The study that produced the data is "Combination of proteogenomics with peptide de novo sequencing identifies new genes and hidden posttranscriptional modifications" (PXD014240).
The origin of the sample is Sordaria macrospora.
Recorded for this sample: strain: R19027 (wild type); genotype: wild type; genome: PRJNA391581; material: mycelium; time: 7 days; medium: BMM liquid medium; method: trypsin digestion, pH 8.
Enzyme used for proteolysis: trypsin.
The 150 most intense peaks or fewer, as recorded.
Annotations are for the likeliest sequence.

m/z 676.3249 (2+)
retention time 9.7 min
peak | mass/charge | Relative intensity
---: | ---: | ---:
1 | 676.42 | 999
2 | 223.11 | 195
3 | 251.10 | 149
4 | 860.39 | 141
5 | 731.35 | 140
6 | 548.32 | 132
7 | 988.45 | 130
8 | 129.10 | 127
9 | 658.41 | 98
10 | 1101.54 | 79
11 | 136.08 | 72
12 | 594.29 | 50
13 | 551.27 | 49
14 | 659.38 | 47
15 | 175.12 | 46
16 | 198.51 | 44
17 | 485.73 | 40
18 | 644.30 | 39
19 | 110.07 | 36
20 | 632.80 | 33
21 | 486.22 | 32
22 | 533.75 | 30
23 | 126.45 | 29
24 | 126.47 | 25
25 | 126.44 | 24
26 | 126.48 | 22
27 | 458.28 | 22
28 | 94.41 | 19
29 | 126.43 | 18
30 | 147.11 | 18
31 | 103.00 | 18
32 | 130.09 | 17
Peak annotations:
- 175.12: y1+
- 594.29: y4+
- 731.35: y5+
- 860.39: y6+
- 988.45: y7+
- 1101.54: y8+
- 551.27: y8++
- 632.80: y9++
- 251.10: b2+
- 485.73: y7-H2O++
- 486.22: y7-NH3++
- 223.11: a2+
- 110.07: immonium H
- 136.08: immonium Y
Leading candidate: SYLQEHQQYR (0.99)
Calculated monoisotopic mass: 1350.6317 Da | Mass error: +2.6 ppm | Intensity explained: 41% | Bond coverage: 7 of 9 | Taxon: Sordaria macrospora | Measured neutral mass: 1350.635 Da | Termini: one end was not made by the enzyme